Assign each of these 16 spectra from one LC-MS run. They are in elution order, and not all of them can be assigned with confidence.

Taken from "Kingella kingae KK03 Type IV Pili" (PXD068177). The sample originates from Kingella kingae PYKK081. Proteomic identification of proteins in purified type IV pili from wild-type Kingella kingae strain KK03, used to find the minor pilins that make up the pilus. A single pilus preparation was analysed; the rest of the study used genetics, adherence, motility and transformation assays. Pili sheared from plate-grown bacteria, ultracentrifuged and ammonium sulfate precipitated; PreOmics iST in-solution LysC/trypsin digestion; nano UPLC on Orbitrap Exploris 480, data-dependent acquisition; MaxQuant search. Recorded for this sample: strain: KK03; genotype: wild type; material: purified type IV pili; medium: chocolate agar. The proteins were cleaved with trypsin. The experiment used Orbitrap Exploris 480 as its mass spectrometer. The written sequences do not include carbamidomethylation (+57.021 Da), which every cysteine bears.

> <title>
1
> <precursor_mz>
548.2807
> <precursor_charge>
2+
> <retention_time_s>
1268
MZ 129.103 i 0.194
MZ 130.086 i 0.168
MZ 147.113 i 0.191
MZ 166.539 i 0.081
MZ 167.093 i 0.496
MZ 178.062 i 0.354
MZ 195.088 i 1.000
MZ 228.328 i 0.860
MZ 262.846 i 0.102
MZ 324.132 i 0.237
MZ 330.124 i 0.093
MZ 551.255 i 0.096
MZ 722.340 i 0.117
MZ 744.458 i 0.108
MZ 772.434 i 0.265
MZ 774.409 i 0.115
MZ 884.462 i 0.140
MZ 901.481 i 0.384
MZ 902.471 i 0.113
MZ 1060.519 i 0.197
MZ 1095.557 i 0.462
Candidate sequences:
- GHENLNGNLK | strong
Explained peaks:
129.103  y1-H2O
130.086  y1-NH3
147.113  y1
167.093  a2
195.088  b2
324.132  b3
551.255  b5
772.434  y7
901.481  y8
1095.557  prec

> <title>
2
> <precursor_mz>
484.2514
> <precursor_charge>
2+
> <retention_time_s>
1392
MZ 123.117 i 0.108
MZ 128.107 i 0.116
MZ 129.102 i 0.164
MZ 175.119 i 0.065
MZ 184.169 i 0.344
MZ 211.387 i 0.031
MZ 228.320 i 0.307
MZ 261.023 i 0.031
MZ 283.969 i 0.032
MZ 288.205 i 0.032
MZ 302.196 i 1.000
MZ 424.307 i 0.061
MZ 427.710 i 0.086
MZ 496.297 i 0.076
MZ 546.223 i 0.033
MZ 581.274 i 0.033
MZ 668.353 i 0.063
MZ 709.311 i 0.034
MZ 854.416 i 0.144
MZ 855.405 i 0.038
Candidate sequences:
- IGEGDHAIR | very strong
Explained peaks:
175.119  y1
288.205  y2
427.710  y8 2+
496.297  y4
668.353  y6
854.416  y8

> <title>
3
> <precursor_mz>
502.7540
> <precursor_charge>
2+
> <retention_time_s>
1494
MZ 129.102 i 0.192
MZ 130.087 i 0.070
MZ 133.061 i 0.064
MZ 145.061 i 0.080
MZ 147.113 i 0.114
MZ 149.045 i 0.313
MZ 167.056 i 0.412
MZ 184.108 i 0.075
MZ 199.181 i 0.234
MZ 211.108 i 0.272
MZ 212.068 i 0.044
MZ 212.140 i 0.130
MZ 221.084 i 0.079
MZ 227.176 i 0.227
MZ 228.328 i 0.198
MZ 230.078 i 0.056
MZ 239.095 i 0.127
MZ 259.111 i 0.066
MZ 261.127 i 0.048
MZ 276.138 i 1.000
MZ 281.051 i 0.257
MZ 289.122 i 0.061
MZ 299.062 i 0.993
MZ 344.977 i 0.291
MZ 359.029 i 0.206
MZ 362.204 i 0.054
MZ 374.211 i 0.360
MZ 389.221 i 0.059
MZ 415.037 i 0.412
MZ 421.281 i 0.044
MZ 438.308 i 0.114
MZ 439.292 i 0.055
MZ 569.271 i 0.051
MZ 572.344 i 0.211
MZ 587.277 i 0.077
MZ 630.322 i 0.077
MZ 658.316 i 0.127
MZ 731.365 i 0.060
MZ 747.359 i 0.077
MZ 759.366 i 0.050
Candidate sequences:
- SGSSNPLTNK | strong
Explained peaks:
129.102  y1-H2O
130.087  y1-NH3
145.061  b2
147.113  y1
362.204  y3
572.344  y5

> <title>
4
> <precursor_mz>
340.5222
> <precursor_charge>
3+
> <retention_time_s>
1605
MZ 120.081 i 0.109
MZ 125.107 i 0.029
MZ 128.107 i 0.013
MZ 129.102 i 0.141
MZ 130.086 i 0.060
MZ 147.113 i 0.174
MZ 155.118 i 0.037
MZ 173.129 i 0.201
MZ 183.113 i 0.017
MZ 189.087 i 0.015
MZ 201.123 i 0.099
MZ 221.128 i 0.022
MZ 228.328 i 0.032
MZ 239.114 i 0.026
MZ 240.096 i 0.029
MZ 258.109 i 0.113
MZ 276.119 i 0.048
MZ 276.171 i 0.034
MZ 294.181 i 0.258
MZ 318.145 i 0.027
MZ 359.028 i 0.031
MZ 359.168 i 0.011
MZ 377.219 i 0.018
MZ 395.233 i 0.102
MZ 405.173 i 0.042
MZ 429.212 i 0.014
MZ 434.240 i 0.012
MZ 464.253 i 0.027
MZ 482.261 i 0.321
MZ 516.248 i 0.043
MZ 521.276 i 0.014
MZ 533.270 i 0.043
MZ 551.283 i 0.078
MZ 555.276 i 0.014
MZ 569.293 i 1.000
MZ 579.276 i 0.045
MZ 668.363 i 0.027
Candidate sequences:
- LTHIGSYTK | strong
Explained peaks:
129.102  y1-H2O
130.086  y1-NH3
147.113  y1
555.276  y5
668.363  y6

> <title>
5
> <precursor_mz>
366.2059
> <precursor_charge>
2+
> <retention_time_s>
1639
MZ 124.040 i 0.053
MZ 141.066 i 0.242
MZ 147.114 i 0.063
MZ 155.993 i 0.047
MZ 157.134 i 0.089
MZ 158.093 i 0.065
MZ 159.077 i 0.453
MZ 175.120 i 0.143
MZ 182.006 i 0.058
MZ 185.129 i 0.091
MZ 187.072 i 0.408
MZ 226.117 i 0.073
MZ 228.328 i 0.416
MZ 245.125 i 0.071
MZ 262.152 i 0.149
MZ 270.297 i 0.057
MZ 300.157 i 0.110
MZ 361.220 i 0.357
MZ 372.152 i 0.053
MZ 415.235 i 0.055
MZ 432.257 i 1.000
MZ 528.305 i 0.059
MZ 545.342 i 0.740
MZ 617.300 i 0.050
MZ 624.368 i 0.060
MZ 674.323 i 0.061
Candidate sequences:
- GELAVSR | very strong
Explained peaks:
157.134  LA-CO internal
158.093  y1-NH3
159.077  a2
175.120  y1
185.129  LA internal
187.072  b2
245.125  y2-NH3
262.152  y2
300.157  b3
361.220  y3
415.235  y4-NH3
432.257  y4
545.342  y5

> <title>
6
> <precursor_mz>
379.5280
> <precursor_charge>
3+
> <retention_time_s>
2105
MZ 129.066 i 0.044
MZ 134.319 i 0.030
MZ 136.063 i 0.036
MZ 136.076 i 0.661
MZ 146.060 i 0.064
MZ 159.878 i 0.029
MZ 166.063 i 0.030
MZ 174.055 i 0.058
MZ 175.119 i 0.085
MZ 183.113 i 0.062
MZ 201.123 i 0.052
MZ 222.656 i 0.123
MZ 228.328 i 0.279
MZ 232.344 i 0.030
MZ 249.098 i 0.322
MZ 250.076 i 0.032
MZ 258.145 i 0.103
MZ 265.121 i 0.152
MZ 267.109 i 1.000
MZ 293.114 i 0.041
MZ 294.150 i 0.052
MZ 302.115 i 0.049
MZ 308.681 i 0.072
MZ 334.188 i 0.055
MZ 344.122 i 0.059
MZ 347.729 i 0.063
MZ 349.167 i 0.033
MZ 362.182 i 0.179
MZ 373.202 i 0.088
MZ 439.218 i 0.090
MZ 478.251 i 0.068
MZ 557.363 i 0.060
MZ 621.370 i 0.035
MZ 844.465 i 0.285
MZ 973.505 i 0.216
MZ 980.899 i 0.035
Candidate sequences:
- YEVEGDLRR | very strong
Explained peaks:
136.076  immonium Y
175.119  y1
222.656  y3 2+
265.121  a2
293.114  b2
308.681  y5 2+
373.202  y6 2+
478.251  y8-H2O 2+
844.465  y7
973.505  y8

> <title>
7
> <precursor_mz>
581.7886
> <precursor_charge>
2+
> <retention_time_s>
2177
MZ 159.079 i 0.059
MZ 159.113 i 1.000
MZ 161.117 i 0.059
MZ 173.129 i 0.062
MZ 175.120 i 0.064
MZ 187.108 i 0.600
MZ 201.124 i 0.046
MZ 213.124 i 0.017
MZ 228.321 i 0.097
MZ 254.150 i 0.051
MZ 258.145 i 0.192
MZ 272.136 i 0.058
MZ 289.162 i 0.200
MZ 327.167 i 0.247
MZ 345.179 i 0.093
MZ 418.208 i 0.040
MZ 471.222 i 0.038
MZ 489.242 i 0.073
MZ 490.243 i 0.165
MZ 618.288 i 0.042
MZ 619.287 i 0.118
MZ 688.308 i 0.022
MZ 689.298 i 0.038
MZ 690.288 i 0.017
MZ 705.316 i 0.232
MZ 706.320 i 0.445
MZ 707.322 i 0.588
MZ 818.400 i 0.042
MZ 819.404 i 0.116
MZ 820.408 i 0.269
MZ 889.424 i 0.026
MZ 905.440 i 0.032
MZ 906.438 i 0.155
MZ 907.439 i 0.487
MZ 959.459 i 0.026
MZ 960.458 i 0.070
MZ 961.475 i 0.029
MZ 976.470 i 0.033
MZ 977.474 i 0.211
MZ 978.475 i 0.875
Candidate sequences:
- SVASISEAENR | very strong
Explained peaks:
159.113  a2
173.129  SI-CO internal
175.120  y1
187.108  b2
201.124  SI internal
258.145  b3
272.136  y2-NH3
289.162  y2
327.167  b4-H2O
345.179  b4
418.208  y3
489.242  y4
618.288  y5
705.316  y6
818.400  y7
905.440  y8
959.459  y9-NH3
976.470  y9

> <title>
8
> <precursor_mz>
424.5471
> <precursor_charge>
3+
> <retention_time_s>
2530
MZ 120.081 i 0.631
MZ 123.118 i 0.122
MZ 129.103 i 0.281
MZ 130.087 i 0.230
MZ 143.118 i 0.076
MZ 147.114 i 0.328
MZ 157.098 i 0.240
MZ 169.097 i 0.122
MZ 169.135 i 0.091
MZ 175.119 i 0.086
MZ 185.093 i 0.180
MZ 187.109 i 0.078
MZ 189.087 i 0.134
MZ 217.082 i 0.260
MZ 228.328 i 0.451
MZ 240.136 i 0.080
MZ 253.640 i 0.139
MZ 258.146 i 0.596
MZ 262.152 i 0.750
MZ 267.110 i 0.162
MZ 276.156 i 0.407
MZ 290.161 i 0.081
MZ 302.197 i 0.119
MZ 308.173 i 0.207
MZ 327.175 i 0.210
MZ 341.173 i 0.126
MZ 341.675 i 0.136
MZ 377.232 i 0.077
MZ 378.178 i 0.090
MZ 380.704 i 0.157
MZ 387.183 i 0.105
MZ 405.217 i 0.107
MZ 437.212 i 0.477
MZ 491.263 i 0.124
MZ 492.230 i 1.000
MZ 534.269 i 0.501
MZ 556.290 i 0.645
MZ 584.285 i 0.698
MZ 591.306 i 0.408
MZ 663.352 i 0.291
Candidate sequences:
- GLHEFPVSEEK | very strong
Explained peaks:
120.081  immonium F
129.103  y1-H2O
130.087  y1-NH3
143.118  a2
147.114  y1
169.097  VS-H2O internal
187.109  VS internal
189.087  SE-CO internal
217.082  SE internal
258.146  y2-H2O
267.110  HE internal
276.156  y2
290.161  b3-H2O
308.173  b3
341.173  b6 2+
387.183  y3-H2O
437.212  b4
492.230  y4
556.290  a5
584.285  b5
591.306  y5

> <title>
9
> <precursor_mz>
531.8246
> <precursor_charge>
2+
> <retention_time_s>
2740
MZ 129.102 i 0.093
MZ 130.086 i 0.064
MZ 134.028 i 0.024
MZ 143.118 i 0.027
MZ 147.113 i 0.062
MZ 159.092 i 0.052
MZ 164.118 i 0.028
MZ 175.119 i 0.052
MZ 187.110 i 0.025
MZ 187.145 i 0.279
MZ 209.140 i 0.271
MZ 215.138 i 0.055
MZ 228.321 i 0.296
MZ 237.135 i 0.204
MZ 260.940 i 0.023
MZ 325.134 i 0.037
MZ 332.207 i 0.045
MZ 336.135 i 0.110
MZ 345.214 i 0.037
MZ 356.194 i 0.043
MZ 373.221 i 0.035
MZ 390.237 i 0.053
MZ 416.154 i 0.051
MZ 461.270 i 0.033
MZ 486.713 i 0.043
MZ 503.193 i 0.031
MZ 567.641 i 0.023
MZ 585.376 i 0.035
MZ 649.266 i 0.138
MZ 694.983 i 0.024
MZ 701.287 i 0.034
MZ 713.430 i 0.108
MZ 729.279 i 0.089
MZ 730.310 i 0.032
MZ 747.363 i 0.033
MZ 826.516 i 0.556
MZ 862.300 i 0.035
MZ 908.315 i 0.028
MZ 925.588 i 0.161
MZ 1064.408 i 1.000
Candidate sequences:
- HVIQVLPTR | very strong
Explained peaks:
175.119  y1
209.140  a2
237.135  b2
332.207  b3-H2O
356.194  y3-NH3
373.221  y3
585.376  y5
713.430  y6
826.516  y7
925.588  y8

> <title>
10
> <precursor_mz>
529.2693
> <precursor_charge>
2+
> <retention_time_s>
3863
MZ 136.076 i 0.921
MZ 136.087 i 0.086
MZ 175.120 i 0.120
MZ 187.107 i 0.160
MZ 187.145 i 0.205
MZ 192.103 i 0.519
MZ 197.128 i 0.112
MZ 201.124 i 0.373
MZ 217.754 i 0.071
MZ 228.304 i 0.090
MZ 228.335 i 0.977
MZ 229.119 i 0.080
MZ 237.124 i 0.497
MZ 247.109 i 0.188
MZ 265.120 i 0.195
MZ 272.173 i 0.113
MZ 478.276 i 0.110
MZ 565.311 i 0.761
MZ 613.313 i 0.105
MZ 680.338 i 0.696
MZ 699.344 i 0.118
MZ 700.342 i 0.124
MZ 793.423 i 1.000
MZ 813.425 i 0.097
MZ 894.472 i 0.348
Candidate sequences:
- YTLDSGFVR | very strong
Explained peaks:
136.076  immonium Y
175.120  y1
201.124  LD-CO internal
229.119  LD internal
237.124  a2
247.109  b2-H2O
265.120  b2
478.276  y4
565.311  y5
680.338  y6
793.423  y7
894.472  y8

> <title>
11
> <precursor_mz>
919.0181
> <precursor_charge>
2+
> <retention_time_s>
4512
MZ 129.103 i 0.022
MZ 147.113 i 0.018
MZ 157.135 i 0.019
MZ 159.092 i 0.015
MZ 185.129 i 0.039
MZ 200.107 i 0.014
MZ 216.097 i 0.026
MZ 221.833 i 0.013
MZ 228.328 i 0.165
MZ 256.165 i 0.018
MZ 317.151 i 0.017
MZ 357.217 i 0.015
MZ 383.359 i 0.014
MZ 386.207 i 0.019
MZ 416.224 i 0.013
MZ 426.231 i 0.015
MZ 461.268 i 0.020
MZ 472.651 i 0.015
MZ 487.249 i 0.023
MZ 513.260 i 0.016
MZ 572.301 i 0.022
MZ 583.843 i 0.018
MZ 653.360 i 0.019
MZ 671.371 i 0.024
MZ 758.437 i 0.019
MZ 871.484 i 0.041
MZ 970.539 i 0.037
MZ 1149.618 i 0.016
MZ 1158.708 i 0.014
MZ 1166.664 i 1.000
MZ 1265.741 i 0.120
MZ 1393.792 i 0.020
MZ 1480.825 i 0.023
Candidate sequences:
- ALATSQVPVVNANIVNAR | strong
Explained peaks:
157.135  a2
185.129  b2
216.097  SQ internal
256.165  b3
357.217  b4
426.231  b5-H2O
572.301  b6
583.843  y11 2+
653.360  b7-H2O
671.371  b7
871.484  y8
970.539  y9
1149.618  y11-NH3
1166.664  y11
1265.741  y12
1393.792  y13
1480.825  y14

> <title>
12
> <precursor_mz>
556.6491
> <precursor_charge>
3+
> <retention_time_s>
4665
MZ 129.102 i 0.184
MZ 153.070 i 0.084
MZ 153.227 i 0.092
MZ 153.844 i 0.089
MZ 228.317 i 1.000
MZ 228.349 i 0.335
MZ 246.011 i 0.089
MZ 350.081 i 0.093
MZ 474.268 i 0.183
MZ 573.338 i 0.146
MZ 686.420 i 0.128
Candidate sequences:
- KVPLDESVNLVDLAR | weak
Explained peaks:
474.268  y4
573.338  y5
686.420  y6

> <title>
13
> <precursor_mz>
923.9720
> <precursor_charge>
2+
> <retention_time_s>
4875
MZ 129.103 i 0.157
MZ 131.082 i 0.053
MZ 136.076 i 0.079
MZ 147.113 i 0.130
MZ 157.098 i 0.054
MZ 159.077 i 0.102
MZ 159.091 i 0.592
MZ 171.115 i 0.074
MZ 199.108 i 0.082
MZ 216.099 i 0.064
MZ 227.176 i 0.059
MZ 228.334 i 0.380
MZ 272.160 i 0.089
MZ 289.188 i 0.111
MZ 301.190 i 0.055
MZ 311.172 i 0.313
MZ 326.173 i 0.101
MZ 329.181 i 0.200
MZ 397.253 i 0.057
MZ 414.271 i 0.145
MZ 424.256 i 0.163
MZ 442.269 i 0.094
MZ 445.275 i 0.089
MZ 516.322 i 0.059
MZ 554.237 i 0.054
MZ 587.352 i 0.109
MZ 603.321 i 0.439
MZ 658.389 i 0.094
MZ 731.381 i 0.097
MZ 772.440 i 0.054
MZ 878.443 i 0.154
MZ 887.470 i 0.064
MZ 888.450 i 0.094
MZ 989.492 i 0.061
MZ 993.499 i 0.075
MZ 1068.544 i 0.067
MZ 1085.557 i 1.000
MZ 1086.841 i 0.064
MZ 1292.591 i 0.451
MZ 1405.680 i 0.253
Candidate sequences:
- LGGTIIGNQDFGAPVEMK | strong
Explained peaks:
129.103  y1-H2O
147.113  y1
171.115  b2
216.099  GGT internal
272.160  GTI internal
301.190  a4
311.172  b4-H2O
326.173  PVE internal
329.181  b4
414.271  a5
424.256  b5-H2O
442.269  b5
603.321  y5
731.381  y7
878.443  y8
1292.591  y12
1405.680  y13

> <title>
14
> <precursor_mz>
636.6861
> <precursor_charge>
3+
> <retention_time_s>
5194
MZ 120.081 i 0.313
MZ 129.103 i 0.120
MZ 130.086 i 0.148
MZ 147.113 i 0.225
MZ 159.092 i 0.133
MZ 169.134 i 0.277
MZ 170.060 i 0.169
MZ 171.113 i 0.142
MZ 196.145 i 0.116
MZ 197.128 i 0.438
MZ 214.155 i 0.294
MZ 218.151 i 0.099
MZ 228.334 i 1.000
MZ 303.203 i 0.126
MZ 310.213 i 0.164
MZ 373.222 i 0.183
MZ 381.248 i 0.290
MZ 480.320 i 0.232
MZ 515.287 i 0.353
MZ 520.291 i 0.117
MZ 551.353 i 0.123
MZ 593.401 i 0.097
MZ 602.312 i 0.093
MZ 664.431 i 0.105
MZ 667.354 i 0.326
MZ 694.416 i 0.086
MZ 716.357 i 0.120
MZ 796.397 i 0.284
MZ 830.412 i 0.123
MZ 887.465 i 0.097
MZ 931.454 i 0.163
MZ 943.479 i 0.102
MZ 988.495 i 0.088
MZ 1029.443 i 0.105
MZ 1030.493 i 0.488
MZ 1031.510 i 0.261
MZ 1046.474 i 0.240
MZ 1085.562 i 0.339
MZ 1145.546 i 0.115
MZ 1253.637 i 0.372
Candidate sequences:
- LGIPVIAVVDTNNSPDGVK | very strong
Explained peaks:
129.103  y1-H2O
130.086  y1-NH3
147.113  y1
171.113  b2
303.203  y3
310.213  IPV internal
381.248  b4
480.320  b5
515.287  y5
593.401  b6
602.312  y6
664.431  b7
716.357  y7
830.412  y8
931.454  y9
1029.443  y10-NH3
1046.474  y10
1145.546  y11
Apparently also in the isolation window: QLSFEFFPTR [z=2] - y3 373.222, y4 520.291, y5 667.354, y6 796.397

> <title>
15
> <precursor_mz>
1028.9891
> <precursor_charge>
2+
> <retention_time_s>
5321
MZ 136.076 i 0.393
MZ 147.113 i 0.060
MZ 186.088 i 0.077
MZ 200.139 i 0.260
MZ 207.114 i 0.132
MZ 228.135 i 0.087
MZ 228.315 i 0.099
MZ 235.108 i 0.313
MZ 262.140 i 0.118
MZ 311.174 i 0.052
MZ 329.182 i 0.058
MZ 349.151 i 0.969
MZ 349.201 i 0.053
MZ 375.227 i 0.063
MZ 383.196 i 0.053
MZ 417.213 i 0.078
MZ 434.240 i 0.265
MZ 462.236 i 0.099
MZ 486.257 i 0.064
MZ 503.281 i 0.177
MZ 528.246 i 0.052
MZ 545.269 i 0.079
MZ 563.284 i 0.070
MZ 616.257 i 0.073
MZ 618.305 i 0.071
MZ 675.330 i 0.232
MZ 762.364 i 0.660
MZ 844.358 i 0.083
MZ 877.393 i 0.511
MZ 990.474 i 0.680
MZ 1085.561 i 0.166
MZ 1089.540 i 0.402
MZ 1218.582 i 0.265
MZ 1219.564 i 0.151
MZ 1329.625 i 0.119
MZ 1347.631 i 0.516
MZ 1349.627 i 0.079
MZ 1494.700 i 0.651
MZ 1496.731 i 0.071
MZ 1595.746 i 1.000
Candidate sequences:
- YANITFEEVLDSGDQLDK | very strong
Explained peaks:
136.076  immonium Y
147.113  y1
186.088  AN internal
200.139  NI-CO internal
207.114  a2
228.135  NI internal
235.108  b2
262.140  y2
311.174  NIT-H2O internal
329.182  NIT internal
349.151  b3
375.227  y3
434.240  a4
462.236  b4
486.257  y4-NH3
503.281  y4
563.284  b5
618.305  y5
675.330  y6
762.364  y7
877.393  y8
990.474  y9
1089.540  y10
1218.582  y11
1329.625  y12-H2O
1347.631  y12
1494.700  y13
1595.746  y14

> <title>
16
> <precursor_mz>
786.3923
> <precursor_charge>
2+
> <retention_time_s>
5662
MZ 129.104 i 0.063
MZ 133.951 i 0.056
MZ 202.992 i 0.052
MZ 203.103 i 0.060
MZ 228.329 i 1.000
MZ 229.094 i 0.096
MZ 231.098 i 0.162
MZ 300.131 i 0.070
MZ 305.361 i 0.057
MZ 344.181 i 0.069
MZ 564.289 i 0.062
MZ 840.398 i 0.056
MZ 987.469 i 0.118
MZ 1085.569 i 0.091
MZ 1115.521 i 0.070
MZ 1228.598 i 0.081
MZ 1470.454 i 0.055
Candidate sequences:
- TELLQFYEELMR | strong
Explained peaks:
203.103  a2
231.098  b2
344.181  b3
840.398  y6
987.469  y7
1115.521  y8
1228.598  y9